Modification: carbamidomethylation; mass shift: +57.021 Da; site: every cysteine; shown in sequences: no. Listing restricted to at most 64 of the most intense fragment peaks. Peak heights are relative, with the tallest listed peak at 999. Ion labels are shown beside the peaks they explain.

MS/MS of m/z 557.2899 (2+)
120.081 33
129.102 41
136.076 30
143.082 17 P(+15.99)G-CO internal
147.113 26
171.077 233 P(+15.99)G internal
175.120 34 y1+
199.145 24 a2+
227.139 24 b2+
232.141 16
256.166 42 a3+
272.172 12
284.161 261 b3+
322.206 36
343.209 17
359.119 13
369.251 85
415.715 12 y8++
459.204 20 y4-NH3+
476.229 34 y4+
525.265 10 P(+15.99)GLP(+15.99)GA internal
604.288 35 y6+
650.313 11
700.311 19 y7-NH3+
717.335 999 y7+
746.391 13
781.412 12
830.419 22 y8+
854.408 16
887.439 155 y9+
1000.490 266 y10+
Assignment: IP(+15.99)GLP(+15.99)GAP(+15.99)GMR [leaning] or IP(+15.99)GLP(+15.99)GAPGM(+15.99)R [doubtful]
Source protein: Collagen alpha-4(IV) chain (COL4A4, P53420)
Location: 1378-1388
Organism: Homo sapiens

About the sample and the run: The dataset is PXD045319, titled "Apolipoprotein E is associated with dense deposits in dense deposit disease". Species: Homo sapiens. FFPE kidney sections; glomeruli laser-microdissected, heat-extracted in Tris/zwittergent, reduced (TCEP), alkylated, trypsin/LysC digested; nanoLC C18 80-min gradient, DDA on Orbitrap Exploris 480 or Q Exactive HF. Experimental condition: material: laser-microdissected glomeruli (FFPE kidney biopsy). Enzymatic digestion was performed using trypsin.